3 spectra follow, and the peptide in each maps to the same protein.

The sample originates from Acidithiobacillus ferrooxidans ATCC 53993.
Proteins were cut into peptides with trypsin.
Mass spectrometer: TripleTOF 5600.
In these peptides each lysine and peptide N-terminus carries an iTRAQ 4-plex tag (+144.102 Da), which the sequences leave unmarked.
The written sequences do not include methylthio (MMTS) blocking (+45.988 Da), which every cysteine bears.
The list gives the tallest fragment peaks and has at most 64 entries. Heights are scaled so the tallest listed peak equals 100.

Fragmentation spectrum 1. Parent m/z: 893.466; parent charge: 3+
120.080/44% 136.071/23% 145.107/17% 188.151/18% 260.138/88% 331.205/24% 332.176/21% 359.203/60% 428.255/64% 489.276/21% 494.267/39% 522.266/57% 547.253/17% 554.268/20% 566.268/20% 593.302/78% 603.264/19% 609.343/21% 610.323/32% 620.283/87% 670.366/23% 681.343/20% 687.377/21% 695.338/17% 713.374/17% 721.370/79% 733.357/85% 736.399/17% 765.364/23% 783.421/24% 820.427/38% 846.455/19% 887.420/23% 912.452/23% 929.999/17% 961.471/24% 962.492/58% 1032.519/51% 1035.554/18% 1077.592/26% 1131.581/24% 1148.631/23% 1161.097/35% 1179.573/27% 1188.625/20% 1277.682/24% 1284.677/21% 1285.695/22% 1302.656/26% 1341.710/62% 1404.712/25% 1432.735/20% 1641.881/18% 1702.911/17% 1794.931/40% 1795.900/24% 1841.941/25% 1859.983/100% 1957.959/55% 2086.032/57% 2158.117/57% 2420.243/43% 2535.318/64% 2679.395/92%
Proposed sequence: DVYAQVPGAAEREAFFLLEPVGR
P(correct): 0.99
Fragment assignments:
120.080/44%(imm F) 136.071/23%(n/a) 145.107/17%(n/a) 188.151/18%(n/a) 260.138/88%(b1) 331.205/24%(y3) 332.176/21%(n/a) 359.203/60%(b2) 428.255/64%(y4) 489.276/21%(n/a) 494.267/39%(a3) 522.266/57%(b3) 547.253/17%(n/a) 554.268/20%(n/a) 566.268/20%(n/a) 593.302/78%(b4) 603.264/19%(n/a) 609.343/21%(n/a) 610.323/32%(n/a) 620.283/87%(n/a) 670.366/23%(n/a) 681.343/20%(n/a) 687.377/21%(n/a) 695.338/17%(n/a) 713.374/17%(n/a) 721.370/79%(b5) 733.357/85%(n/a) 736.399/17%(n/a) 765.364/23%(n/a) 783.421/24%(n/a) 820.427/38%(b6) 846.455/19%(n/a) 887.420/23%(n/a) 912.452/23%(n/a) 929.999/17%(y17²⁺) 961.471/24%(n/a) 962.492/58%(n/a) 1032.519/51%(n/a) 1035.554/18%(n/a) 1077.592/26%(y9) 1131.581/24%(n/a) 1148.631/23%(y10) 1161.097/35%(n/a) 1179.573/27%(n/a) 1188.625/20%(n/a) 1277.682/24%(y11) 1284.677/21%(n/a) 1285.695/22%(n/a) 1302.656/26%(n/a) 1341.710/62%(n/a) 1404.712/25%(n/a) 1432.735/20%(n/a) 1641.881/18%(n/a) 1702.911/17%(n/a) 1794.931/40%(n/a) 1795.900/24%(n/a) 1841.941/25%(y17-NH3) 1859.983/100%(n/a) 1957.959/55%(n/a) 2086.032/57%(n/a) 2158.117/57%(n/a) 2420.243/43%(n/a) 2535.318/64%(n/a) 2679.395/92%(n/a)

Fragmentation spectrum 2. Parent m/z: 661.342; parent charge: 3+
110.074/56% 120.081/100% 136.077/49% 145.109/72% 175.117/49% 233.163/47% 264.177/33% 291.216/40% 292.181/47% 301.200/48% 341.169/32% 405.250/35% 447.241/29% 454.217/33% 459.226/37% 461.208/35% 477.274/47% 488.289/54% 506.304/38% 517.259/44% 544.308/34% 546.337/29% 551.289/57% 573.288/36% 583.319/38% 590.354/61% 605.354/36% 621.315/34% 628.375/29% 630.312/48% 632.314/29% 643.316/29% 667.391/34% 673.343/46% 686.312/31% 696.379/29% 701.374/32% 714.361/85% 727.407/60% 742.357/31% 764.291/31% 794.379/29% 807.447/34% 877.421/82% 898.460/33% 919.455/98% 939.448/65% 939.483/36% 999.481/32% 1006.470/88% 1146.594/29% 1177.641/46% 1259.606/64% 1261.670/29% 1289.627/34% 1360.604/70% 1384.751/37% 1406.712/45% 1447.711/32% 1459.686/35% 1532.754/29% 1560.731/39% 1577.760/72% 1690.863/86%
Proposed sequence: FLTVTNREYYFQTR
P(correct): 0.99
Fragment assignments:
110.074/56%(n/a) 120.081/100%(imm F) 136.077/49%(imm Y) 145.109/72%(tag ion) 175.117/49%(y1) 233.163/47%(n/a) 264.177/33%(n/a) 291.216/40%(n/a) 292.181/47%(b1) 301.200/48%(n/a) 341.169/32%(n/a) 405.250/35%(n/a) 447.241/29%(n/a) 454.217/33%(n/a) 459.226/37%(n/a) 461.208/35%(n/a) 477.274/47%(n/a) 488.289/54%(b3-H2O) 506.304/38%(b3) 517.259/44%(n/a) 544.308/34%(b8-H2O²⁺) 546.337/29%(n/a) 551.289/57%(y4) 573.288/36%(n/a) 583.319/38%(n/a) 590.354/61%(n/a) 605.354/36%(n/a) 621.315/34%(n/a) 628.375/29%(n/a) 630.312/48%(n/a) 632.314/29%(n/a) 643.316/29%(n/a) 667.391/34%(n/a) 673.343/46%(n/a) 686.312/31%(n/a) 696.379/29%(n/a) 701.374/32%(n/a) 714.361/85%(y5) 727.407/60%(n/a) 742.357/31%(n/a) 764.291/31%(n/a) 794.379/29%(n/a) 807.447/34%(n/a) 877.421/82%(y6) 898.460/33%(n/a) 919.455/98%(n/a) 939.448/65%(n/a) 939.483/36%(n/a) 999.481/32%(n/a) 1006.470/88%(y7) 1146.594/29%(n/a) 1177.641/46%(n/a) 1259.606/64%(n/a) 1261.670/29%(n/a) 1289.627/34%(n/a) 1360.604/70%(y10-NH3) 1384.751/37%(n/a) 1406.712/45%(n/a) 1447.711/32%(n/a) 1459.686/35%(y11-NH3) 1532.754/29%(n/a) 1560.731/39%(y12-NH3) 1577.760/72%(y12) 1690.863/86%(y13)

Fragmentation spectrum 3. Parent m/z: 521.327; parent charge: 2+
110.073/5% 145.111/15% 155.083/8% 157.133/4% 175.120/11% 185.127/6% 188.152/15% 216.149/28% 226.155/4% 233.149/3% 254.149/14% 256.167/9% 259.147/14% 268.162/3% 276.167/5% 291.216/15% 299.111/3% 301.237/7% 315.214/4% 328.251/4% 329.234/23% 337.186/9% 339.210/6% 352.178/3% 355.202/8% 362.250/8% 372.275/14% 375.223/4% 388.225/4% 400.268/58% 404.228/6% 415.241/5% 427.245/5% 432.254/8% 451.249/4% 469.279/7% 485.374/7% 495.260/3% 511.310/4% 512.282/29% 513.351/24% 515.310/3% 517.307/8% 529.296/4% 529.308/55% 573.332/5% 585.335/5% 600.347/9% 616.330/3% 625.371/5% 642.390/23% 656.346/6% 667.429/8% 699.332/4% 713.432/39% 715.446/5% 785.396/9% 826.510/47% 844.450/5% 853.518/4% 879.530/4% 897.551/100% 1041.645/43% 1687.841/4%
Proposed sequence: ALALPGVTR
P(correct): 0.99
Fragment assignments:
110.073/5%(n/a) 145.111/15%(tag ion) 155.083/8%(int(PG)) 157.133/4%(int(LA-CO)) 175.120/11%(y1) 185.127/6%(int(LA)) 188.152/15%(a1) 216.149/28%(b1) 226.155/4%(n/a) 233.149/3%(n/a) 254.149/14%(int(PGV)) 256.167/9%(n/a) 259.147/14%(n/a) 268.162/3%(n/a) 276.167/5%(y2) 291.216/15%(n/a) 299.111/3%(n/a) 301.237/7%(a2) 315.214/4%(n/a) 328.251/4%(n/a) 329.234/23%(b2) 337.186/9%(n/a) 339.210/6%(n/a) 352.178/3%(n/a) 355.202/8%(n/a) 362.250/8%(n/a) 372.275/14%(a3) 375.223/4%(n/a) 388.225/4%(n/a) 400.268/58%(b3) 404.228/6%(n/a) 415.241/5%(n/a) 427.245/5%(n/a) 432.254/8%(y4) 451.249/4%(n/a) 469.279/7%(n/a) 485.374/7%(n/a) 495.260/3%(n/a) 511.310/4%(n/a) 512.282/29%(y5-NH3) 513.351/24%(b4) 515.310/3%(n/a) 517.307/8%(n/a) 529.296/4%(n/a) 529.308/55%(y5) 573.332/5%(n/a) 585.335/5%(n/a) 600.347/9%(n/a) 616.330/3%(n/a) 625.371/5%(y6-NH3) 642.390/23%(y6) 656.346/6%(n/a) 667.429/8%(b6) 699.332/4%(n/a) 713.432/39%(y7) 715.446/5%(n/a) 785.396/9%(n/a) 826.510/47%(y8) 844.450/5%(n/a) 853.518/4%(n/a) 879.530/4%(n/a) 897.551/100%(n/a) 1041.645/43%(n/a) 1687.841/4%(n/a)

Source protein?
mannose-1-phosphate guanylyltransferase (DN052_12660, A0A2W1K0Z2).

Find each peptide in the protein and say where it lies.
ALALPGVTR (46-54), FLTVTNREYYFQTR (55-68), DVYAQVPGAAEREAFFLLEPVGR (69-91).

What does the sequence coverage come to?
Residues covered: 46; residues in the protein: 479; coverage: 10%.